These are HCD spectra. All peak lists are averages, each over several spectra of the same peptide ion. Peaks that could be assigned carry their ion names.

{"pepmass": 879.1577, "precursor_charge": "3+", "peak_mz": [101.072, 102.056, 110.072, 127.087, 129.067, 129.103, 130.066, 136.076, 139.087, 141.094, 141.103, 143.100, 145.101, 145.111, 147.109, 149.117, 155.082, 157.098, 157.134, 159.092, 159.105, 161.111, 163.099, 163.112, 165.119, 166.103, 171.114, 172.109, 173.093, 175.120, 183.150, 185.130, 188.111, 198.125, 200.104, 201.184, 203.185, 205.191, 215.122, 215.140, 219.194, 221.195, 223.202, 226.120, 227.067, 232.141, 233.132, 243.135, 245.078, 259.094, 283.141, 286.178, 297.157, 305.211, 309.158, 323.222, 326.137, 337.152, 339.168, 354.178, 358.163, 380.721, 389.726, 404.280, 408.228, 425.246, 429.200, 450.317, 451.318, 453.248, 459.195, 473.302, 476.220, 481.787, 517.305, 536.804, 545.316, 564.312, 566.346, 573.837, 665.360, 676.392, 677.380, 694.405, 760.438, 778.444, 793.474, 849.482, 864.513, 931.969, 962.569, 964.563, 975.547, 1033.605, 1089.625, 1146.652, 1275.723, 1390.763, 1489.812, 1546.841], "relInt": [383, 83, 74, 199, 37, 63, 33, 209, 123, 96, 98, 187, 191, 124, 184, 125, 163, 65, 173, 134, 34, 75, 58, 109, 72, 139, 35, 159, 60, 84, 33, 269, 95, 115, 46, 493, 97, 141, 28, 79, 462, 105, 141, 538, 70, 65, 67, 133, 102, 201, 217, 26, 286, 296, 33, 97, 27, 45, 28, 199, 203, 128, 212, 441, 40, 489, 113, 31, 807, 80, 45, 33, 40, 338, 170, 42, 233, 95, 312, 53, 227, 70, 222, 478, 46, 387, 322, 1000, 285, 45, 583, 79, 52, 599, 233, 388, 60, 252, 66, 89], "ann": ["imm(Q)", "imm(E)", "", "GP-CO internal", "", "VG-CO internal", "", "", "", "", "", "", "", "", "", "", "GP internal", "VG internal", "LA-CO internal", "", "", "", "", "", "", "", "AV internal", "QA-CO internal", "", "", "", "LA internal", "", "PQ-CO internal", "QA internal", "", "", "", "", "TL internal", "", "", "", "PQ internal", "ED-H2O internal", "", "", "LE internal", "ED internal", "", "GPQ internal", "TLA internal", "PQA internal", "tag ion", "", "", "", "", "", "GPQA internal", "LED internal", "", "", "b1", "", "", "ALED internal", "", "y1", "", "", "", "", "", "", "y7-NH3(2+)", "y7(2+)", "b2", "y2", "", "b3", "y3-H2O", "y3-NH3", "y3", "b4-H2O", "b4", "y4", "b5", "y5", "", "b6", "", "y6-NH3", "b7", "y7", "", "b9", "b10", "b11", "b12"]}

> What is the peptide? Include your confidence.
1. (itraq8)-VC(cam)TLALALEDVGPQAVQDK(itraq8)	very strong, 99%